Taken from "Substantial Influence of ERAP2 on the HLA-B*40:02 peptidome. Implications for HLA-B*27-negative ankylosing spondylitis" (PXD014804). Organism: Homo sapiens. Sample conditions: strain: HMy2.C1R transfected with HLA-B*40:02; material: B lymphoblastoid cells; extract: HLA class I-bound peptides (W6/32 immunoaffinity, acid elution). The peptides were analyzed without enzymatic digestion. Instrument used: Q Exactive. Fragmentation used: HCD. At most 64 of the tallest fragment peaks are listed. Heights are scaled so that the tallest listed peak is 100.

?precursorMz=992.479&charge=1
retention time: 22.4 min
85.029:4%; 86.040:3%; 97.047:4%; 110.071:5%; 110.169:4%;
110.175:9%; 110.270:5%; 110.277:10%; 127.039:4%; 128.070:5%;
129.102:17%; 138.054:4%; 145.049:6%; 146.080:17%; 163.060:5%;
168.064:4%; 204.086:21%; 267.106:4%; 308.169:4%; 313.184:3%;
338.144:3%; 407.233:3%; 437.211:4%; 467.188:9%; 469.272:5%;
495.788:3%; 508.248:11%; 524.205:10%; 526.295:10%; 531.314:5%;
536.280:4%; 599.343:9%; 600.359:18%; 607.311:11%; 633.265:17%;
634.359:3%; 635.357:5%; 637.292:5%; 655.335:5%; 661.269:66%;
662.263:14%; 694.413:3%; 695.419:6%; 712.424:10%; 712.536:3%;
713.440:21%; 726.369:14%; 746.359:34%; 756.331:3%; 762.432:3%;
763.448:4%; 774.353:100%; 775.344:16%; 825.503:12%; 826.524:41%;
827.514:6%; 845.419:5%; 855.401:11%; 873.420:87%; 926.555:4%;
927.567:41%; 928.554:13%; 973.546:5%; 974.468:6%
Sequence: HEAEGHIVT
Posterior probability: 0.99
Modified residues: none | Elemental formula: C42H65N13O15 | Explained intensity: 43% | Source protein: Small nuclear ribonucleoprotein Sm D3 (SNRPD3, P62318) | Organism: Homo sapiens | Precursor neutral mass: 991.472 Da
Ion assignments:
imm(H)	110.071
b(2)	267.106
int GHI	308.169
b(3)	338.144
int EGHI	437.211
b(4)	467.188
y(4)	469.272
b(5)	524.205
y(5)	526.295
y(6)	655.335
b(6)	661.269
y(7)	726.369
b(7)-H2O	756.331
b(7)	774.353
a(8)	845.419
b(8)-H2O	855.401
b(8)	873.420
precursor-H2O	974.468